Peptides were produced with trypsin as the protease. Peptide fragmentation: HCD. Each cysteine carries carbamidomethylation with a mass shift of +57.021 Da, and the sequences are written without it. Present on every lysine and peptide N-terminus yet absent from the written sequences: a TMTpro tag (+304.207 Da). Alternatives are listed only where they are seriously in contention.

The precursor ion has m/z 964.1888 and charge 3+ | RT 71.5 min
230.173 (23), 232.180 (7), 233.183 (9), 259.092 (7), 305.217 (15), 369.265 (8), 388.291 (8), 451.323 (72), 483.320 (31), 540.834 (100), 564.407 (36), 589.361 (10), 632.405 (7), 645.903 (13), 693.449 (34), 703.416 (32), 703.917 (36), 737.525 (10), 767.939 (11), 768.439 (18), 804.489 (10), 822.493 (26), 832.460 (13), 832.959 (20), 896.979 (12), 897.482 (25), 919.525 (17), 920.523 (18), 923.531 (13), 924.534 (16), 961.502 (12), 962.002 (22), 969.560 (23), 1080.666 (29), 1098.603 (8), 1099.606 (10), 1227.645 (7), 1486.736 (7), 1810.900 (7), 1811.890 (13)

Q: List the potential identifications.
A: KIDDPIDEEEEFEELK [0.99]

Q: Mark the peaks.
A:
259.092 → internal EE
305.217 → tag ion
369.265 → b1 2+
451.323 → y1
483.320 → b3 2+
540.834 → b4 2+
564.407 → y2
589.361 → b5 2+
645.903 → b6 2+
693.449 → y3
703.416 → b7 2+
703.917 → b7 2+ isotope
737.525 → b1
767.939 → b8 2+
768.439 → b8 2+ isotope
804.489 → y4-H2O
822.493 → y4
832.460 → b9 2+
832.959 → b9 2+ isotope
896.979 → b10 2+
897.482 → b10 2+ isotope
961.502 → b11 2+
962.002 → b11 2+ isotope
969.560 → y5
1080.666 → b4
1098.603 → y6
1099.606 → y6 isotope
1227.645 → y7
1810.900 → y12
1811.890 → y12 isotope

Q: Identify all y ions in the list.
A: y1, y2, y3, y4, y5, y6, y7 and y12.

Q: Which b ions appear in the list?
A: b1, b3, b4, b5, b6, b7, b8, b9, b10 and b11.

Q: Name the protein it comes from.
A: PH-interacting protein (PHIP, Q8WWQ0), residues 1745 to 1760.

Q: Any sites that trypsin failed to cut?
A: 1 in total, after K1.